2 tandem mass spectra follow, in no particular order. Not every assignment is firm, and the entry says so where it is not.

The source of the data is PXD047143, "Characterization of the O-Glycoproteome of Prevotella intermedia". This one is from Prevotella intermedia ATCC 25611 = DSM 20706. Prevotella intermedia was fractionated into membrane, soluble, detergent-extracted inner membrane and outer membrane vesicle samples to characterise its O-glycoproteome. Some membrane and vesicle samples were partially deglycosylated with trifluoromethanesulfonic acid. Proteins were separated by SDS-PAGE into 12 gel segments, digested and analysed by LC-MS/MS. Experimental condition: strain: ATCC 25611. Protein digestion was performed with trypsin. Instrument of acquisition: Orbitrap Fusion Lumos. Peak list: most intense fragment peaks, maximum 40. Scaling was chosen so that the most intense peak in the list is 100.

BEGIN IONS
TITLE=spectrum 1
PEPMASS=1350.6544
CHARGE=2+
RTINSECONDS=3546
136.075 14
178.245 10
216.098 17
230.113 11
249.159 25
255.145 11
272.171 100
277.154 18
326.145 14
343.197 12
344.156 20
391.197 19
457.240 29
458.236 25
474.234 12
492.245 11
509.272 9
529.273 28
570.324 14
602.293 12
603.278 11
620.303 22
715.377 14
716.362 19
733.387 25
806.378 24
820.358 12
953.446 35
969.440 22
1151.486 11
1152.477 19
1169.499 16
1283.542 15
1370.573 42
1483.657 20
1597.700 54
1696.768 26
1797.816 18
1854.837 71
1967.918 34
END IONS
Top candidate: YINTQLLGTENLSNWFGGYAGEPR 75%
Annotated peaks: Y immonium at 136.075, int NT at 216.098, int TQ at 230.113, a2 at 249.159, y2-NH3 at 255.145, y2 at 272.171, b2 at 277.154, int NTQ-H2O at 326.145, int TQL at 343.197, int NTQ at 344.156, b3 at 391.197, int INTQ at 457.240, y4 at 458.236, b4-H2O at 474.234, b4 at 492.245, y5 at 529.273, b5-H2O at 602.293, b5-NH3 at 603.278, b5 at 620.303, b6-H2O at 715.377, b6-NH3 at 716.362, b6 at 733.387, y8 at 806.378, y9 at 953.446, y15 at 1696.768, y16 at 1797.816, y17 at 1854.837, y18 at 1967.918

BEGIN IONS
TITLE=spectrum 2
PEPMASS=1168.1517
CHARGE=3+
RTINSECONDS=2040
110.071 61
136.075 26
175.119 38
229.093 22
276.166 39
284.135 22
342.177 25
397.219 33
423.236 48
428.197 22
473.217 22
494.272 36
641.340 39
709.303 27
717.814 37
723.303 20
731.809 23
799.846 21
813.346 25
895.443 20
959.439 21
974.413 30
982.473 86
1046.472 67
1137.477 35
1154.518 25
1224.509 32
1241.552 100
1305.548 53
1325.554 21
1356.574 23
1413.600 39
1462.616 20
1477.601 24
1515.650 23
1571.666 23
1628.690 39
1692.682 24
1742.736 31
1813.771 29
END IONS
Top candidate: IGGNMNYSHYSTHYANGGTGDSGDSGNM(ox)FAFTR 75%
Annotated peaks: H immonium at 110.071, Y immonium at 136.075, y1 at 175.119, int GGN at 229.093, y2 at 276.166, b4 at 342.177, y3 at 423.236, b5 at 473.217, y4 at 494.272, y5 at 641.340, b13-NH3^2 at 723.303, b13^2 at 731.809, b14^2 at 813.346, y8-CH4SO at 895.443, y8 at 959.439, b9 at 974.413, y9-CH4SO at 982.473, y9 at 1046.472, b10 at 1137.477, y11-CH4SO at 1154.518, b11 at 1224.509, y12-CH4SO at 1241.552, y12 at 1305.548, b12 at 1325.554, y13-CH4SO at 1356.574, y14-CH4SO at 1413.600, b13 at 1462.616, y14 at 1477.601, y16-CH4SO at 1571.666, y17-CH4SO at 1628.690, y17 at 1692.682, y18-CH4SO at 1742.736, y19-CH4SO at 1813.771